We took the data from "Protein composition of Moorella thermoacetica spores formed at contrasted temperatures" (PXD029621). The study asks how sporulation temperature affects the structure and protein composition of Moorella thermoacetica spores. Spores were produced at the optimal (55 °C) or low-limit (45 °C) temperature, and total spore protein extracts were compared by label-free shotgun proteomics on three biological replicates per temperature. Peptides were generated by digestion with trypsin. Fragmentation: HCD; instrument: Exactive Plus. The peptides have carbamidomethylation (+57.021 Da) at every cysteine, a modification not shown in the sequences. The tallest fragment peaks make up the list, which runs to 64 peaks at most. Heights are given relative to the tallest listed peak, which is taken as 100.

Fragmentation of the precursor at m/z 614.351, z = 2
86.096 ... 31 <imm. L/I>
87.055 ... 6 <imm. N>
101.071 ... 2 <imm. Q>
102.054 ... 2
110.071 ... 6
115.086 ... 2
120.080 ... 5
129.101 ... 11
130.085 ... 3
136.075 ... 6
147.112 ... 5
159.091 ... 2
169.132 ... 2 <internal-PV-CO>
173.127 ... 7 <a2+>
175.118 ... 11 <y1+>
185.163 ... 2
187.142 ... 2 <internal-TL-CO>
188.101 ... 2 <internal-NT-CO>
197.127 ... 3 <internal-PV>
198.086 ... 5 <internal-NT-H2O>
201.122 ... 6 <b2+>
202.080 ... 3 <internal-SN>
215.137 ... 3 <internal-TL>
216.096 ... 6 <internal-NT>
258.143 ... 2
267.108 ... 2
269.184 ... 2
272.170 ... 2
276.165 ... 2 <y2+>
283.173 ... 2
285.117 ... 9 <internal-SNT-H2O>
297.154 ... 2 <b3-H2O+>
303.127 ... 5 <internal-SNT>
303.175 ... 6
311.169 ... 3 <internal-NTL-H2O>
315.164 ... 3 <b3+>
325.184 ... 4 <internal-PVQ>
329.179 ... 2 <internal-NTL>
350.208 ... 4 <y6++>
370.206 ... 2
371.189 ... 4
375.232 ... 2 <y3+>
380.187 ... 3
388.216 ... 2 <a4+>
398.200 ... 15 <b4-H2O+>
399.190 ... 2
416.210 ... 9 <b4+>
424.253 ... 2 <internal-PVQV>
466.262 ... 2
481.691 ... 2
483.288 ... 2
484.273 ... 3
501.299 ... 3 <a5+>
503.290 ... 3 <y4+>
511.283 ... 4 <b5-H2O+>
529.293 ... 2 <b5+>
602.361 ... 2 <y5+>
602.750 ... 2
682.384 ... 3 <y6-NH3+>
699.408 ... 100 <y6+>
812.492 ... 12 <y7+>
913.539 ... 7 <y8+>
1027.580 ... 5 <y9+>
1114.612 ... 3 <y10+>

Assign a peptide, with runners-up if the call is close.
LSNTLPVQVTR (prob. 90%)

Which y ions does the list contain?
y1, y2, y3, y4, y5, y6, y7, y8, y9 and y10.

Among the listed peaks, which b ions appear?
b2, b3, b4 and b5.